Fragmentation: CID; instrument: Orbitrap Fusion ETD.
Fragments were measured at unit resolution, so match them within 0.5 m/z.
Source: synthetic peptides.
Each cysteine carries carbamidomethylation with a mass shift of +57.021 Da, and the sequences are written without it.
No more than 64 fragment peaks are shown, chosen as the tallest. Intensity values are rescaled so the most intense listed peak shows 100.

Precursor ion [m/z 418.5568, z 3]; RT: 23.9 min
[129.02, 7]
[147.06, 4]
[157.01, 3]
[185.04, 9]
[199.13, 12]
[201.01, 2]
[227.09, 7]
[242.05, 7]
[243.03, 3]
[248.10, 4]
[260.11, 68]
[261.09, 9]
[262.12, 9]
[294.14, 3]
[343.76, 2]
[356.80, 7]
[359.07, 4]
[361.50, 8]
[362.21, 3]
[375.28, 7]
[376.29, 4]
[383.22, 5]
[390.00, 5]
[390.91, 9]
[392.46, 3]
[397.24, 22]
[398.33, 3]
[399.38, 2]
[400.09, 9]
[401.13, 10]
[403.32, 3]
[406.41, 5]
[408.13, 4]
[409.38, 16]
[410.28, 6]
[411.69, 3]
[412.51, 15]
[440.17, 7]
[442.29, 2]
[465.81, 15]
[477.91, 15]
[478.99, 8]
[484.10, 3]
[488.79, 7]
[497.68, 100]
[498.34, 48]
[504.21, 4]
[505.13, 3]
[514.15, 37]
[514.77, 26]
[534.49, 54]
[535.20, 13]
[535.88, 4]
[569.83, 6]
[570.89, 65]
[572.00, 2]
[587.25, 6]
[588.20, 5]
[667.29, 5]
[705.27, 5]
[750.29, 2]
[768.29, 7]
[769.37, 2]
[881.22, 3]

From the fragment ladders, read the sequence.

Neutral precursor mass: 1252.649 Da, from m/z 418.5568 at charge 3+.

With water plus a proton (19.018) as the starting point, the y ladder from the C-terminus reads:
y1 147.06: +128.04 = K/Q
y2 260.11: +113.05 = L/I
y3 375.28: +115.17 = D
y4 504.21: +128.93 = E
y5 667.29: +163.08 = Y
Step from the last y ion to MH+: 586.37 = residues not identified by this step

We read the b series from the N-terminus, starting from a proton (1.007):
b2 227.09: +226.08 = a gap that fits E + P, or L/I + L/I (order open)
b3 383.22: +156.13 = R
b5 587.25: +204.03 = a gap that fits F + G, or G + M(+15.99) (order open)
b6 750.29: +163.04 = Y

These singly charged ions give only part of the sequence: <226.08>R<204.03>YEDL(K/Q). L = Leu or Ile.

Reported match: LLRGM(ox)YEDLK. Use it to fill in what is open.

Gap 226.08 -> LL (226.168)
Gap 204.03 -> GM(ox) (204.057)
Total: 1252.649 Da calculated, 1252.649 Da from the precursor.

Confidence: confident
Assigned peaks: 497.68 = b8^2, 260.11 = y2, 570.89 = y9^2, 514.15 = y8^2, 412.51 = precursor-H2O^3, 199.13 = a2, 227.09 = b2, 375.28 = y3, 587.25 = b5, 667.29 = y5, 383.22 = b3, 147.06 = y1, 504.21 = y4, 294.14 = b5^2, 750.29 = b6